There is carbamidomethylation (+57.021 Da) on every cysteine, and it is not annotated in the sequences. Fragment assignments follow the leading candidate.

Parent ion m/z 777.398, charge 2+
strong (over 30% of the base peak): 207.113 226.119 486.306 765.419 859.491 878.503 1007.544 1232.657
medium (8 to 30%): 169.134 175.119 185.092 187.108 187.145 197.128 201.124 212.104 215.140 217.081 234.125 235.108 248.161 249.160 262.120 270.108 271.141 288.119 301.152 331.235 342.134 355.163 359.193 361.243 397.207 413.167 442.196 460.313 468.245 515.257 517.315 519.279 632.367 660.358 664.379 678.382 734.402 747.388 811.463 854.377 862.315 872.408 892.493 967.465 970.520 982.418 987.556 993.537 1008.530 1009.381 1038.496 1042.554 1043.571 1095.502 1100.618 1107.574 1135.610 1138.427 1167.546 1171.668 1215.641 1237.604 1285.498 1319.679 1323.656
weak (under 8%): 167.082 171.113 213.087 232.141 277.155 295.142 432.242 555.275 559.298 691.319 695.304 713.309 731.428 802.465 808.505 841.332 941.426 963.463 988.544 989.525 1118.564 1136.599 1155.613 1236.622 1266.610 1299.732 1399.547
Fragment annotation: y2 +TK = 248.161, y3 +L = 361.243, y4 +V = 460.313, y6 +SM = 678.382, y7 +S = 765.419, y8 +I = 878.503, y9 +E = 1007.544, y10 +Q = 1135.610, y11 +P = 1232.657, y12 +S = 1319.679, b2 +SF = 235.108, y9-H2O = 989.525, y10-NH3 = 1118.564, y10-H2O++ = 559.298, y11-NH3 = 1215.641, a2 = 207.113, internal PQE = 355.163, internal SPQE = 442.196, internal PQEI = 468.245, internal PQEIS = 555.275
Candidates, best first:
1. SFSPQEISSMVLTK (99%)
Modifications: none
Molecular formula: C68H112N16O23S
Share of listed intensity explained: 32%
Backbone bonds with an ion: 10 of 13
Measured neutral mass: 1552.781 Da

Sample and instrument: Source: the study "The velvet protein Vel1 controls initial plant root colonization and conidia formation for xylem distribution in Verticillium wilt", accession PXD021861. The sample is from Verticillium dahliae JR2. Sample details: strain: JR2; material: mycelium; medium: potato dextrose medium; time: 72 h growth; extract: GFP-Trap affinity pull-down. Protein digestion was performed with trypsin. The spectra were recorded on Q Exactive HF. The software merged each recognised isotope cluster into one peak at charge 1.